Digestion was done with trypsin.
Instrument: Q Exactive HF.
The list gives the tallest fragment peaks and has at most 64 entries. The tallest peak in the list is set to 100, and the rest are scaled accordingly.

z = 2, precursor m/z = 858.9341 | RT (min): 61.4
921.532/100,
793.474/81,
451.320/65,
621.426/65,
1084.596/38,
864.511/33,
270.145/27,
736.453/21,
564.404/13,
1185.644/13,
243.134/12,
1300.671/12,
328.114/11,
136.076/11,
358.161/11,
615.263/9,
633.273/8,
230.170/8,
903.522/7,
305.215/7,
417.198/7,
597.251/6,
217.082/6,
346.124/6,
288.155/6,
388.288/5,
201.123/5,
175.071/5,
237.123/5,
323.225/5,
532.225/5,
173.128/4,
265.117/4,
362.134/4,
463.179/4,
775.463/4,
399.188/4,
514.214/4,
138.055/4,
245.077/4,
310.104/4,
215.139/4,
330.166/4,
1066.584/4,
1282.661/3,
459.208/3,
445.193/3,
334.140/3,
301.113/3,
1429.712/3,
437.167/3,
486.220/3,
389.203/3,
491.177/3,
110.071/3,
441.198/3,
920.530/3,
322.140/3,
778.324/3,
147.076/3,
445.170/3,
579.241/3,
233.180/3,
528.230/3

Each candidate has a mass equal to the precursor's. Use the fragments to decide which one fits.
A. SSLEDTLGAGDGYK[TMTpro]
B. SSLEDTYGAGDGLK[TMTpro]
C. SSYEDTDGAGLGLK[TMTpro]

SSLEDTYGAGDGLK[TMTpro], candidate B.

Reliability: almost certain
Peak labels:
ion	m/z
y1	451.320
y2	564.404
y3	621.426
y4	736.453
y5	793.474
y6	864.511
y7	921.532
y8	1084.596
y9	1185.644
y10	1300.671
y11	1429.712
b2	175.071
b3	288.155
b4	417.198
b5	532.225
b6	633.273
y5-18	775.463
y7-18	903.522
y8-18	1066.584
y10-18	1282.661
b3-18	270.145
b4-18	399.188
b5-18	514.214
b6-18	615.263
b7-18	778.324
a2	147.076
a4	389.203
internal SL-28	173.128
internal SL	201.123
internal LE-28	215.139
internal DT	217.082
internal TY-28	237.123
internal LE	243.134
internal ED	245.077
internal TY	265.117
internal GAGD	301.113
internal TYG	322.140
internal EDT-18	328.114
internal SLE	330.166
internal EDT	346.124
internal LED	358.161
internal DTYG	437.167
internal SLED	445.193
internal LEDT	459.208
Imm-Y	136.076
intact tag	305.215